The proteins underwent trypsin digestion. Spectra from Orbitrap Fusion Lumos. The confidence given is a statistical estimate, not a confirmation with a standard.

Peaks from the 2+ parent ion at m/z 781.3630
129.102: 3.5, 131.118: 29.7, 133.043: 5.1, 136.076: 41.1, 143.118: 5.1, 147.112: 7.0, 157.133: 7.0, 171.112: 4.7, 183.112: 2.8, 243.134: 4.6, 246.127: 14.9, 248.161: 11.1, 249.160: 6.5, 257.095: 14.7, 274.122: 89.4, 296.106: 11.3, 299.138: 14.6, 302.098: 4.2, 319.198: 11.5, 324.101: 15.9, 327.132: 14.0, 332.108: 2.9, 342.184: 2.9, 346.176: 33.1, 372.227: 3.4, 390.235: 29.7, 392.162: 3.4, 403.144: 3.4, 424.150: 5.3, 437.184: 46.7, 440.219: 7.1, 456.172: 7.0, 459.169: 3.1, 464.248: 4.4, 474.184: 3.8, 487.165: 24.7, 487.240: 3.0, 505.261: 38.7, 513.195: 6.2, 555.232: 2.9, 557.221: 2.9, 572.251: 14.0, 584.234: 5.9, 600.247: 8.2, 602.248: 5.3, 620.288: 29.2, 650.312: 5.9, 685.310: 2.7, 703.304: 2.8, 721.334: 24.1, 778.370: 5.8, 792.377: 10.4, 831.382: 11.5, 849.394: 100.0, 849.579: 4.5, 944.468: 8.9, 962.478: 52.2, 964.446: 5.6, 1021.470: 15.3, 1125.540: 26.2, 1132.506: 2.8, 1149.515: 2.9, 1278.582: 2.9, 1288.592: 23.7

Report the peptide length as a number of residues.
Number of residues: 14.

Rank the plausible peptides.
LC[Carbamidomethyl]YYIGATDDAATK (confidence 99%)

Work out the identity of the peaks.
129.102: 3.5 [y1-H2O], 131.118: 29.7 [?], 133.043: 5.1 [imm. C(cam)], 136.076: 41.1 [imm. Y], 143.118: 5.1 [IG-CO internal], 147.112: 7.0 [y1], 157.133: 7.0 [?], 171.112: 4.7 [IG internal], 183.112: 2.8 [?], 243.134: 4.6 [?], 246.127: 14.9 [a2], 248.161: 11.1 [y2], 249.160: 6.5 [?], 257.095: 14.7 [?], 274.122: 89.4 [b2], 296.106: 11.3 [C[Carbamidomethyl]Y-CO internal], 299.138: 14.6 [YY-CO internal], 302.098: 4.2 [DDA internal], 319.198: 11.5 [y3], 324.101: 15.9 [C[Carbamidomethyl]Y internal], 327.132: 14.0 [YY internal], 332.108: 2.9 [TDD internal], 342.184: 2.9 [?], 346.176: 33.1 [?], 372.227: 3.4 [y4-H2O], 390.235: 29.7 [y4], 392.162: 3.4 [?], 403.144: 3.4 [ATDD internal], 424.150: 5.3 [?], 437.184: 46.7 [b3], 440.219: 7.1 [YYI internal], 456.172: 7.0 [?], 459.169: 3.1 [?], 464.248: 4.4 [?], 474.184: 3.8 [?], 487.165: 24.7 [C[Carbamidomethyl]YY internal], 487.240: 3.0 [?], 505.261: 38.7 [y5], 513.195: 6.2 [?], 555.232: 2.9 [?], 557.221: 2.9 [?], 572.251: 14.0 [a4], 584.234: 5.9 [?], 600.247: 8.2 [b4], 602.248: 5.3 [?], 620.288: 29.2 [y6], 650.312: 5.9 [?], 685.310: 2.7 [?], 703.304: 2.8 [?], 721.334: 24.1 [y7], 778.370: 5.8 [?], 792.377: 10.4 [y8], 831.382: 11.5 [y9-H2O], 849.394: 100.0 [y9], 849.579: 4.5 [?], 944.468: 8.9 [y10-H2O], 962.478: 52.2 [y10], 964.446: 5.6 [?], 1021.470: 15.3 [?], 1125.540: 26.2 [y11], 1132.506: 2.8 [?], 1149.515: 2.9 [?], 1278.582: 2.9 [?], 1288.592: 23.7 [y12]